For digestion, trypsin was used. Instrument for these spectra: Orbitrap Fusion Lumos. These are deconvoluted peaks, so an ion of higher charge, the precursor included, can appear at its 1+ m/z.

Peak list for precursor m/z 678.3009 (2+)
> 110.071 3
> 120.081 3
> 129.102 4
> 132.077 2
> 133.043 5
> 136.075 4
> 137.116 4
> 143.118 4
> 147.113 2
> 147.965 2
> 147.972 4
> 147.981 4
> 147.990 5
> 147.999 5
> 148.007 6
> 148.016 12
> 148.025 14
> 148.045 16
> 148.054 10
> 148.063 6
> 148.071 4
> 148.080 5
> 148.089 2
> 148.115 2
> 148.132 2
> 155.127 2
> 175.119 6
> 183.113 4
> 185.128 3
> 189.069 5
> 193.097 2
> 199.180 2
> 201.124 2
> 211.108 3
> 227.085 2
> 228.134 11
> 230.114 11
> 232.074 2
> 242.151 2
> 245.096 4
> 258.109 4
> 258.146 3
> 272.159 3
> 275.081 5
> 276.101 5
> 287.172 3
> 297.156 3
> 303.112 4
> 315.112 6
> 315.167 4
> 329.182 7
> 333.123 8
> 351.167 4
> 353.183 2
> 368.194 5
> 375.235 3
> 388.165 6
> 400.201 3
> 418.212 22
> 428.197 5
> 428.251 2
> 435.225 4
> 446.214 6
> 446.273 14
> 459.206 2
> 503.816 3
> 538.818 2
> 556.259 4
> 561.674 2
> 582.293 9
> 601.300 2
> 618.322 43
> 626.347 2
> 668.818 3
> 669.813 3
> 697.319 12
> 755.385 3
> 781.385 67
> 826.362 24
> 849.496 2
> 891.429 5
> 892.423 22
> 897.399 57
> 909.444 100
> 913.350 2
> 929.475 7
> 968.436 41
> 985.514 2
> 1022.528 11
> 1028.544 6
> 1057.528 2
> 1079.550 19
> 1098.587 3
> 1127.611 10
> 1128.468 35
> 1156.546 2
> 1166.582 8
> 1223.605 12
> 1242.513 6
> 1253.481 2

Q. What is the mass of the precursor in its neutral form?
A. M = (m/z − 1.00728) × 2 = 1354.587 Da.

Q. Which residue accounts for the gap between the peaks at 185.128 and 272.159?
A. The difference is 87.031, which corresponds to serine (S), residue mass 87.032.

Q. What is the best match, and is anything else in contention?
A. {"LNC[+57.0215]AAEDFYSR[+10.0083]": 0.99}

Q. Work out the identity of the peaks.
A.
120.081 immonium F
133.043 immonium C(cam)
136.075 immonium Y
185.128 y1
211.108 b2-NH3
228.134 b2
272.159 y2
303.112 C[+57.0215]AA internal
388.165 b3
435.225 y3
459.206 b4
582.293 y4
697.319 y5
826.362 y6
897.399 y7
968.436 y8
1128.468 y9
1242.513 y10

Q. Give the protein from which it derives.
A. Protein zwilch homolog (ZWILCH, Q9H900), residues 5 to 15.

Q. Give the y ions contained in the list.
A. y1, y2, y3, y4, y5, y6, y7, y8, y9 and y10.

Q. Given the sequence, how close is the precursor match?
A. Taking 678.2998 as the calculated m/z, the error equals +1.6 ppm.

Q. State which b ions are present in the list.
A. b2, b3 and b4.